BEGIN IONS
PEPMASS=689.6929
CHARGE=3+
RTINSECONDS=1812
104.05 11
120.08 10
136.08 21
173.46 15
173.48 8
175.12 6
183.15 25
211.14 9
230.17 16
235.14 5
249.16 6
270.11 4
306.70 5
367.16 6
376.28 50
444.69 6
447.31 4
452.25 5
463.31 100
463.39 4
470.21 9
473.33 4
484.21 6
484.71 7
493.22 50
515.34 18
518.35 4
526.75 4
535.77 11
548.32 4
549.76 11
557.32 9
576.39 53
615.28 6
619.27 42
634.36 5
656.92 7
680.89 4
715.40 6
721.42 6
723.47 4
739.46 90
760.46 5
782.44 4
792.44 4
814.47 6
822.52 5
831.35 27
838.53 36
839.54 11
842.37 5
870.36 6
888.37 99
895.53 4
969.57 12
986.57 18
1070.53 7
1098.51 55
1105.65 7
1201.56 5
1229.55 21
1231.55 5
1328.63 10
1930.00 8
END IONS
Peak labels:
ion	m/z
y(1) +K[TMT6plex]	376.28
y(2) +S	463.31
y(3) +I	576.39
y(4) +Y	739.46
y(5) +V	838.53
y(6) +M	969.57
b(3) +[TMT6plex]-NC[Carbamidomethyl]D	619.27
b(5) +PN[Deamidated]	831.35
b(6) +G	888.37
b(8) +PL	1098.51
b(9) +M	1229.55
b(10) +V	1328.63
b(6)-H2O	870.36
a(9)	1201.56
PL-CO internal	183.15
PL internal	211.14
PN[Deamidated]G internal	270.11
PN[Deamidated]GP internal	367.16
immonium M	104.05
immonium Y	136.08
whole tag	230.17
Potential peptides:
- [TMT6plex]-NC[Carbamidomethyl]DPN[Deamidated]GPLMVYISK[TMT6plex] (prob. 0.98)
Modifications: a TMT 6/10/11-plex tag on the N-terminus, carbamidomethylation on C2, deamidation on N5 and a TMT 6/10/11-plex tag on K14 | Elemental formula: C85[13C]8H149N19[15N]2O27S2 | Calculated mass: 2066.0582 Da | Precursor error: -0.7 ppm | Intensity explained: 67% | Cleavages seen: 9 of 13 | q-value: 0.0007 | Protein: Elongation factor Tu, chloroplastic (CHLRE_12g516200v5, A8JHX9) | Taxon: Chlamydomonas reinhardtii | Precursor neutral mass: 2066.057 Da | Residues whose order the peaks leave open: N1-D3, P4-N5, P7-L8

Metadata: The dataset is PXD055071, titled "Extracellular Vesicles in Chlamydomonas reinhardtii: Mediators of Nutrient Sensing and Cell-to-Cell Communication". Sampled organism(s): Chlamydomonas reinhardtii. The proteins were cleaved with trypsin. The mass spectrometer used was Orbitrap Fusion, with HCD as the fragmentation method.